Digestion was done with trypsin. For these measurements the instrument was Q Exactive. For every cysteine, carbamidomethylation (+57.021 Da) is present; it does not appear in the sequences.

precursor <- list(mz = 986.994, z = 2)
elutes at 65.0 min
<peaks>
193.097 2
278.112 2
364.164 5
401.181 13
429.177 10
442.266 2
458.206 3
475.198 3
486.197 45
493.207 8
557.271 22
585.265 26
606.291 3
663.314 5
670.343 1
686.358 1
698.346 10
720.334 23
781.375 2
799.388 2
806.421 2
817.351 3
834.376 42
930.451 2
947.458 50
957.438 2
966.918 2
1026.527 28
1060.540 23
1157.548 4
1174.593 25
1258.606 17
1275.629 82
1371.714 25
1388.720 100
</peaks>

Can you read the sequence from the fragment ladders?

For precursor m/z 986.994 and charge 2+: neutral mass 1971.973 Da.

y ladder, read from the C-terminal end, beginning with water plus a proton (19.018):
y(n) 364.164: +345.146 = a gap of unknown composition
y(n) 493.207: +129.043 = E
y(n) 606.291: +113.084 = L/I
y(n) 663.314: +57.023 = G
y(n) 720.334: +57.020 = G
y(n) 834.376: +114.042 = N
y(n) 947.458: +113.082 = L/I
y(n) 1060.540: +113.082 = L/I
y(n) 1174.593: +114.053 = N
y(n) 1275.629: +101.036 = T
y(n) 1388.720: +113.091 = L/I
Subtract the last y ion from the whole peptide (MH+): 584.26 = a gap of unknown composition

b series | from N-terminus | start H+ (1.007):
b(n) 429.177: +428.170 = a gap of unknown composition
b(n) 486.197: +57.020 = G
b(n) 585.265: +99.068 = V
b(n) 698.346: +113.081 = L/I
b(n) 799.388: +101.042 = T
b(n) 1026.527: +227.139 = a mass that would fit A + R, or L/I + N, or Q + V

Result: [428.170]GVLTNLLNGGLE[345.146], incomplete where a mass is shown. L is written for L/I.

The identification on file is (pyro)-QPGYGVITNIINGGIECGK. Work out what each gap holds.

(pyro)-QPGY weighs 428.170, for the gap of 428.170.
C(cam)GK weighs 345.147, for the gap of 345.146.
The peptide's calculated mass is 1971.972 Da.

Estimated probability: 0.99
Matched peaks:
m/z 1388.720: y13
m/z 1275.629: y12
m/z 947.458: y9
m/z 486.197: b5
m/z 834.376: y8
m/z 1026.527: b10
m/z 585.265: b6
m/z 1174.593: y11
m/z 720.334: y7
m/z 1060.540: y10
m/z 557.271: a6
m/z 1258.606: y12-17
m/z 401.181: a4
m/z 429.177: b4
m/z 698.346: b7
m/z 493.207: y4
m/z 663.314: y6
m/z 364.164: y3
m/z 1157.548: y11-17
m/z 606.291: y5
m/z 475.198: y4-18
m/z 817.351: y8-17
m/z 458.206: a5
m/z 442.266: int ITNI
m/z 278.112: int GYG
m/z 799.388: b8
m/z 686.358: y13-17(2+)